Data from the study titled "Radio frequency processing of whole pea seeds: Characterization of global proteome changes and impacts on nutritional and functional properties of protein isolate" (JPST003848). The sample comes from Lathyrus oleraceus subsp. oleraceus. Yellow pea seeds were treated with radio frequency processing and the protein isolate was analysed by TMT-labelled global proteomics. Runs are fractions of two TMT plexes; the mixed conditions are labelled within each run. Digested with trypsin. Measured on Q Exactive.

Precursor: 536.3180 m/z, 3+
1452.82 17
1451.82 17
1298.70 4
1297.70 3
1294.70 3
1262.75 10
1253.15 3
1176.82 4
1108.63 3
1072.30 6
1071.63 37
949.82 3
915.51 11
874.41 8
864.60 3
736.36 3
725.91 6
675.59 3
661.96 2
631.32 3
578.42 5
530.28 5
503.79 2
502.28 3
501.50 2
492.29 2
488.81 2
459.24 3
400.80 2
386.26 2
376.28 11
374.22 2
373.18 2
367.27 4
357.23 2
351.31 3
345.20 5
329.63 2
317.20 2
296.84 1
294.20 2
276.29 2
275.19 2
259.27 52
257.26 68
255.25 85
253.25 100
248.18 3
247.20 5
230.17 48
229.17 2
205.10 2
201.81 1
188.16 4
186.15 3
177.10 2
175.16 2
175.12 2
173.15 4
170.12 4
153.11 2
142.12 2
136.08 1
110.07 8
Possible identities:
1) (+229.16)-DGGATAGDK(+229.16)K(+229.16): 90%
Molecular formula: C60[13C]12H122N15[15N]3O22
Mass error: +1.7 ppm
From protein: Histone H2B (KIW84_076102, A0A9D4VVF3)
Species: Pisum sativum
Precursor neutral mass: 1605.932 Da
Fragment assignments:
230.17  cleaved tag
317.20  a1
345.20  b1
367.27  y2++
374.22  a2
376.28  y1
459.24  b3
488.81  y5++
502.28  a4
530.28  b4
631.32  b5
874.41  b8
1262.75  y9